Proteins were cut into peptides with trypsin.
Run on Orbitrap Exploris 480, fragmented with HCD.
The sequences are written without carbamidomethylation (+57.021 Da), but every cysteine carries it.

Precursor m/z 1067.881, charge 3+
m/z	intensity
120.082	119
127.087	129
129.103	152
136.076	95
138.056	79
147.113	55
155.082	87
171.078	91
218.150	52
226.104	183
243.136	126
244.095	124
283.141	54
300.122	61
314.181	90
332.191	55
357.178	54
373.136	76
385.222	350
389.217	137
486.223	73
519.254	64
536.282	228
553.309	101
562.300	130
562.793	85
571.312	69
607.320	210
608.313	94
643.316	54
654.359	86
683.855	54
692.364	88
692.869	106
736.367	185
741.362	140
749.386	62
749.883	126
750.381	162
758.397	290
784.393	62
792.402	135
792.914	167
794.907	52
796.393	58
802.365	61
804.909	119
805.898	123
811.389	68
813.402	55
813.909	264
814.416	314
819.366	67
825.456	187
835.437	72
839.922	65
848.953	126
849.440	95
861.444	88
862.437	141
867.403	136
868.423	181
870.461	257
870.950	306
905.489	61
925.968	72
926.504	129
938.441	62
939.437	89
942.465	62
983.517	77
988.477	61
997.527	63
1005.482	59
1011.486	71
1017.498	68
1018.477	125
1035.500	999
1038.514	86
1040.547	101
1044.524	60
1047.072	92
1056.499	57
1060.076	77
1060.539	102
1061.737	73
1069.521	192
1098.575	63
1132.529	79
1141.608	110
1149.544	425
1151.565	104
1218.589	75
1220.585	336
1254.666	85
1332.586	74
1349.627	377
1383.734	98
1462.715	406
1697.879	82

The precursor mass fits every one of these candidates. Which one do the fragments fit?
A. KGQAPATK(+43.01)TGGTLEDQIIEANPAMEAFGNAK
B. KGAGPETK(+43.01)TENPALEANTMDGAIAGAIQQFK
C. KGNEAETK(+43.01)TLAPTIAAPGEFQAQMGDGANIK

A; KGQAPATK(+43.01)TGGTLEDQIIEANPAMEAFGNAK. The b and y ion matches total 30 for A, 3 for B and 4 for C.

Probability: 0.90
Fragment matches: {"F immonium": 120.082, "y1-H2O": 129.103, "y1": 147.113, "y2": 218.150, "internal LE": 243.136, "internal DQ": 244.095, "internal ANP": 283.141, "b3": 314.181, "y3": 332.191, "internal DQI": 357.178, "internal EDQ": 373.136, "b4": 385.222, "y4": 389.217, "internal LEDQ": 486.223, "y5-NH3": 519.254, "y5": 536.282, "b6": 553.309, "b12-H2O^2": 562.300, "b12-NH3^2": 562.793, "b12^2": 571.312, "y6": 607.320, "b7": 654.359, "b14-NH3^2": 683.855, "b14^2": 692.364, "b14^2+i": 692.869, "y7": 736.367, "b15-NH3^2": 741.362, "b15^2": 749.883, "b15^2+i": 750.381, "b16-H2O^2": 804.909, "b16^2": 813.909, "b16^2+i": 814.416, "b8": 825.456, "b17-H2O^2": 861.444, "y8": 867.403, "b17^2": 870.461, "b9": 926.504, "y9": 938.441, "b10": 983.517, "y10-H2O": 1017.498, "y10-NH3": 1018.477, "y10": 1035.500, "b11": 1040.547, "y11-NH3": 1132.529, "b12": 1141.608, "y11": 1149.544, "y12": 1220.585, "b13": 1254.666, "y13-NH3": 1332.586, "y13": 1349.627, "b14": 1383.734, "y14": 1462.715}